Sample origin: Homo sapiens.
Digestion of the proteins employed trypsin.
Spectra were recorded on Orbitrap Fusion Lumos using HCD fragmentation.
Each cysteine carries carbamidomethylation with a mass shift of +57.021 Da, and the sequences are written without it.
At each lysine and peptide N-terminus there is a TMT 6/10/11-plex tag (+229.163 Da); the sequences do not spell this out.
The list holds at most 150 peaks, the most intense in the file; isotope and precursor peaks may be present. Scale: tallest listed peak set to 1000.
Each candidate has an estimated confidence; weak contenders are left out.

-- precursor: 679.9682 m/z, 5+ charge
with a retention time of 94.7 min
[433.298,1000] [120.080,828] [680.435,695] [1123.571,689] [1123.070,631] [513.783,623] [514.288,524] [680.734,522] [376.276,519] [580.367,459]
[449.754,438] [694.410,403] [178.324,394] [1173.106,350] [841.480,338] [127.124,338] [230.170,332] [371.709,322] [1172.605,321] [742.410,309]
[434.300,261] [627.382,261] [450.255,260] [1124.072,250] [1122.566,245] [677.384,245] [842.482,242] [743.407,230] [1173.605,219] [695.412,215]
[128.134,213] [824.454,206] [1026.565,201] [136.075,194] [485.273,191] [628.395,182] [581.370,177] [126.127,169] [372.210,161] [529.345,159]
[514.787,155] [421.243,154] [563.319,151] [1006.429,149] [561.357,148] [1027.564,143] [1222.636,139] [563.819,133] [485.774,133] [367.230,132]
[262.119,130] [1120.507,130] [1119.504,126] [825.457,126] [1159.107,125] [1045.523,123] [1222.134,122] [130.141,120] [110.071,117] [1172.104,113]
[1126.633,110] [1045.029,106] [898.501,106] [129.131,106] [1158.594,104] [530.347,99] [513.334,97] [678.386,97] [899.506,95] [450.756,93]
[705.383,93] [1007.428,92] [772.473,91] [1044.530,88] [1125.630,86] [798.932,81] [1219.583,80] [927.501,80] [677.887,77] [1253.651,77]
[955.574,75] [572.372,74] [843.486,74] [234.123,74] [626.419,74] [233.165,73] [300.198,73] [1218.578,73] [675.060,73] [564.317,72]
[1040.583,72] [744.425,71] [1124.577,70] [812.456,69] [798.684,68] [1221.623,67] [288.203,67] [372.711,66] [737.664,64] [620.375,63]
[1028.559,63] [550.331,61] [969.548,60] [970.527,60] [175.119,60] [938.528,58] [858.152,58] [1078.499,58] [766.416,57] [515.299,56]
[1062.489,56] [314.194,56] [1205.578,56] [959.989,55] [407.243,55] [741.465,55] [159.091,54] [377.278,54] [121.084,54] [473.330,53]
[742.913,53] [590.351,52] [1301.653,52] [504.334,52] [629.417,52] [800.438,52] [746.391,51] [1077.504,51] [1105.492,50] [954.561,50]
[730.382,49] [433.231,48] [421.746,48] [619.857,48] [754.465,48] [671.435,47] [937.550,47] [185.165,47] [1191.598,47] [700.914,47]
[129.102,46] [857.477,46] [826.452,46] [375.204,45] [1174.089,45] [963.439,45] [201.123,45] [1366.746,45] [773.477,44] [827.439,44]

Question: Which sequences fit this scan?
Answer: HFIDVGAGVIDEDYRGNVGVVLFNFGK
Assignment confidence: high

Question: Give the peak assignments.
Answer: 110.07 (imm H); 120.08 (imm F); 121.08 (imm F+i); 126.13 (reporter); 127.12 (reporter); 128.13 (reporter); 129.13 (reporter); 130.14 (reporter); 136.08 (imm Y); 230.17 (cleaved tag); 234.12 (internal FN-28); 262.12 (internal FN); 314.19 (b3(2+)); 367.23 (b1); 371.71 (b4(2+)); 372.21 (b4(2+)+i); 372.71 (b4(2+)+2i); 375.20 (internal LFN); 376.28 (y1); 377.28 (y1+i); 421.24 (b5(2+)); 421.75 (b5(2+)+i); 433.30 (y2); 434.30 (y2+i); 449.75 (b6(2+)); 450.26 (b6(2+)+i); 450.76 (b6(2+)+2i); 485.27 (b7(2+)); 485.77 (b7(2+)+i); 513.78 (b8(2+)); 514.29 (b8(2+)+i); 514.79 (b8(2+)+2i); 563.32 (b9(2+)); 563.82 (b9(2+)+i); 564.32 (b9(2+)+2i); 580.37 (y3); 581.37 (y3+i); 619.86 (b10(2+)); 627.38 (b3); 694.41 (y4); 695.41 (y4+i); 742.41 (b4); 743.41 (b4+i); 824.45 (y5-17); 825.46 (y5-17+i); 841.48 (b5); 842.48 (b5+i); 843.49 (b5+2i); 898.50 (b6); 899.51 (b6+i); 954.56 (y6); 1026.57 (b8); 1027.56 (b8+i); 1028.56 (b8+2i); 1044.53 (b17(2+)); 1045.03 (b17(2+)+i); 1045.52 (b17(2+)+2i); 1122.57 (b19(2+)); 1123.07 (b19(2+)+i); 1123.57 (b19(2+)+2i); 1124.07 (b19(2+)+3i); 1125.63 (b9); 1126.63 (b9+i); 1172.10 (b20(2+))

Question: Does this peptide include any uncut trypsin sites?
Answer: 1, located after R15.

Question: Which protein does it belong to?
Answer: Deoxyuridine 5'-triphosphate nucleotidohydrolase, mitochondrial (DUT, P33316), residues 180 to 206.